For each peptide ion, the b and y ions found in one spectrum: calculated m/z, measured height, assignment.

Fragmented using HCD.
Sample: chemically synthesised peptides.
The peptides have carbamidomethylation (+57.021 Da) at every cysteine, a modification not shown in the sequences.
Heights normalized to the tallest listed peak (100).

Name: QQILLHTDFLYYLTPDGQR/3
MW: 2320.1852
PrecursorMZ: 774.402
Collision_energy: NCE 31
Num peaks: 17
175.119 7 y1
257.124 11 b2
286.643 15 y5^2
337.167 6 y6^2
360.199 38 y3
475.226 5 y4
548.793 16 b9^2
572.279 100 y5
673.326 77 y6
686.867 14 b11^2
768.398 10 b12^2
786.410 62 y7
949.474 48 y8
1096.579 9 b9
1112.537 25 y9
1209.663 18 b10
1372.726 18 b11

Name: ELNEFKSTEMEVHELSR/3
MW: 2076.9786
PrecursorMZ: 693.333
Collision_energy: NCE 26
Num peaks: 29
175.119 13 y1
243.134 23 b2
262.151 11 y2
321.172 86 y5^2
357.177 15 b3
370.706 51 y6^2
375.235 22 y3
435.227 4 y7^2
486.219 12 b4
500.748 32 y8^2
504.278 57 y4
565.269 7 y9^2
615.793 7 y10^2
633.288 6 b5
641.337 98 y5
659.309 53 y11^2
669.798 11 b11^2
723.356 64 y12^2
740.405 40 y6
787.861 21 b13^2
796.891 56 y13^2
861.412 26 y14^2
869.448 23 y7
918.433 100 y15^2
949.463 5 b8
1000.488 14 y8
1078.505 19 b9
1317.610 5 y11
1338.588 14 b11

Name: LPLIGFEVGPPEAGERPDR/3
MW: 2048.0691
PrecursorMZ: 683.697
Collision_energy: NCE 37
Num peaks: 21
175.119 40 y1
211.144 100 b2
272.154 2 y4^2
324.228 43 b3
387.199 15 y3
400.704 11 y7^2
437.312 4 b4
513.752 3 y9^2
543.300 4 y4
562.278 26 y10^2
590.789 47 y11^2
640.323 35 y12^2
704.844 24 y13^2
778.379 23 y14^2
800.401 4 y7
806.889 97 y15^2
863.431 43 y16^2
919.973 27 y17^2
968.500 7 y18^2
1026.496 3 y9
1180.571 3 y11